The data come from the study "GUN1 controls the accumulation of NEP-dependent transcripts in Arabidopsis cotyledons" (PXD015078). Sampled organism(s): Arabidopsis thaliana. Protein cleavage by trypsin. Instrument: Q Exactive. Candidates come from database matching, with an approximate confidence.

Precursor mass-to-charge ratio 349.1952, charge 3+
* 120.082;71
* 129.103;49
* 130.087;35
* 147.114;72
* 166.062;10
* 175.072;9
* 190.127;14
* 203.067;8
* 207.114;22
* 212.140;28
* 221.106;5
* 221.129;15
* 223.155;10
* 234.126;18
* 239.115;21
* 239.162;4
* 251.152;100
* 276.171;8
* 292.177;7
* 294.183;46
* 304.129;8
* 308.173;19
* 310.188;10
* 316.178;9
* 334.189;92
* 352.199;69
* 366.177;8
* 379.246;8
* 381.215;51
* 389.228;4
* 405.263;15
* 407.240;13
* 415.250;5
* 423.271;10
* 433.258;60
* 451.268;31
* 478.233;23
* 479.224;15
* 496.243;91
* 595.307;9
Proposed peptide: LHTVVDSFK - high
PTMs: none; Theoretical neutral mass: 1044.5604 Da; Precursor error: +3.2 ppm; Bond coverage: 7 of 8; Precursor neutral mass: 1044.564 Da
Peak labels: imm. F = 120.082, y1-H2O = 129.103, y1-NH3 = 130.087, y1 = 147.114, int(DS-CO) = 175.072, int(DS) = 203.067, int(HT-H2O) = 221.106, a2 = 223.155, int(HT) = 239.115, b2 = 251.152, y2-H2O = 276.171, y2 = 294.183, b3-H2O = 334.189, b3 = 352.199, y3 = 381.215, a4 = 423.271, b4-H2O = 433.258, b4 = 451.268, y4-H2O = 478.233, y4 = 496.243, y5 = 595.307